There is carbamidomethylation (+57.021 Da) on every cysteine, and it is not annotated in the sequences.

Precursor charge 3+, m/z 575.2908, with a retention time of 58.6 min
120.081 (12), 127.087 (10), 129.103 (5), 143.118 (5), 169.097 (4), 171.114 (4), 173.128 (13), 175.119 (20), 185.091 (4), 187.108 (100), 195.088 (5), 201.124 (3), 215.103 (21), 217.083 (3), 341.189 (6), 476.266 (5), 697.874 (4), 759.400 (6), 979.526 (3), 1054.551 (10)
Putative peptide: DVDPSRPTPPWMVAR
How sure: very likely
Mods: none; Calculated monoisotopic mass: 1722.8512 Da; Precursor error: -0.3 ppm; Matched intensity: 73%; Bonds covered: 6 of 14; Precursor neutral mass: 1722.851 Da; Stretches of unproven order: D1-V2, P4-R6, P7-P9, P10-W11, M12-A14
Ions assigned: 175.119 -> y1, 476.266 -> y4, 759.400 -> y6, 1054.551 -> y9, 697.874 -> y12^2, 215.103 -> b2, 187.108 -> a2, 143.118 -> internal VA-CO, 171.114 -> internal VA, 185.091 -> internal PS

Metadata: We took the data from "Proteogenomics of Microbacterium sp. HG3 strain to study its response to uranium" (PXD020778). The biological material was derived from Microbacterium sp. Sample conditions: strain: HG3. Protease for the digest: trypsin. What were the spectra measured on? Q Exactive HF.